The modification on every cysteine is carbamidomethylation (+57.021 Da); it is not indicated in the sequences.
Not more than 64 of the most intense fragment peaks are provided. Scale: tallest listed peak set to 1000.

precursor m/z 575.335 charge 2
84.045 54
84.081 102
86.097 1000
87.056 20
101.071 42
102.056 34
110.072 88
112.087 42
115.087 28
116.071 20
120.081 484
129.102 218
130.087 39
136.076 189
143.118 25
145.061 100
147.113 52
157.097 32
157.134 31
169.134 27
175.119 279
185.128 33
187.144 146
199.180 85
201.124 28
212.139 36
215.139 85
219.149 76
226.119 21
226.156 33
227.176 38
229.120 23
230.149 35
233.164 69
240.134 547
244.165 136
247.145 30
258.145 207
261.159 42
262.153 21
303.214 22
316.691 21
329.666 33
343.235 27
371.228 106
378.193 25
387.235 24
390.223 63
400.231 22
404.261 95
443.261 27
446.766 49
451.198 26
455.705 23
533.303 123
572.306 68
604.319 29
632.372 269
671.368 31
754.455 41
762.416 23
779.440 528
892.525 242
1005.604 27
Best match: (carb)-TIIFVETKR
Assignment confidence: near certain, 99%
Alternative assignments: none
PTMs: carbamylation on the N-terminus
Matched intensity: 75%
Bonds covered: 8 of 8
From protein: Probable ATP-dependent RNA helicase DDX17 (DDX17, Q92841)
Observed mass: 1148.655 Da
Peak annotations:
175.119 y1
303.214 y2
404.261 y3
533.303 y4
632.372 y5
316.691 y5^2
779.440 y6
390.223 y6^2
892.525 y7
446.766 y7^2
1005.604 y8
145.061 b1
258.145 b2
371.228 b3
387.235 y3-17
762.416 y6-17
240.134 b2-18
230.149 a2
343.235 a3
199.180 int(II-28)
201.124 int(VE-28)
219.149 int(FV-28)
227.176 int(II)
229.120 int(VE)
233.164 int(IF-28)
247.145 int(FV)
261.159 int(IF)
84.045 immonium E-18
84.081 immonium K-17
86.097 immonium L/I
102.056 immonium E
112.087 immonium R-17
120.081 immonium F

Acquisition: The sample comes from Homo sapiens. Conditions of this sample: material: lung tissue; clinical group: lung squamous cell carcinoma tumor; method: label-free LC-MS/MS, Q Exactive, basic reversed-phase fractionation; fraction: bRPLC fraction 07. Digest: trypsin. Dissociation method: HCD.